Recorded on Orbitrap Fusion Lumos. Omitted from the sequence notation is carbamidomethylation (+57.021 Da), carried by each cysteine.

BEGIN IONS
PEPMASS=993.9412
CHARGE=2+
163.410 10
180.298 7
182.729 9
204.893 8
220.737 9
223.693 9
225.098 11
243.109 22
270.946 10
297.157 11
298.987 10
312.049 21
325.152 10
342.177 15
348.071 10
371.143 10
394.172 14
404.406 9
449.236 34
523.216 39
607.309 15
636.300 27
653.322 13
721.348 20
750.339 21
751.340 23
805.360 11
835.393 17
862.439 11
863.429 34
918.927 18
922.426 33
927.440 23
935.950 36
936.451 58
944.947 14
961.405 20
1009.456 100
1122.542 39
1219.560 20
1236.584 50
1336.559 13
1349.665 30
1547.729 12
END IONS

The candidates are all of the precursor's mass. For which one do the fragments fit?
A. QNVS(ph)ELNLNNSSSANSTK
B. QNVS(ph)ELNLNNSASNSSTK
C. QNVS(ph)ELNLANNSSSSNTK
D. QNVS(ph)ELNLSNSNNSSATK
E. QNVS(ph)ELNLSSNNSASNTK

QNVS(ph)ELNLSSNNSASNTK, candidate E.

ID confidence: 0.99
Peaks accounted for:
y4 449.24
y6 607.31
y7 721.35
y8 835.39
y9 922.43
y10 1009.46
y11 1122.54
y12 1236.58
y13 1349.67
b2 243.11
b3 342.18
y12-NH3 1219.56
y15-H3PO4 1547.73
b2-H2O 225.10
b3-NH3 325.15
b6-H3PO4 653.32
b8-NH3 961.41
precursor-H3PO4 2+ 944.95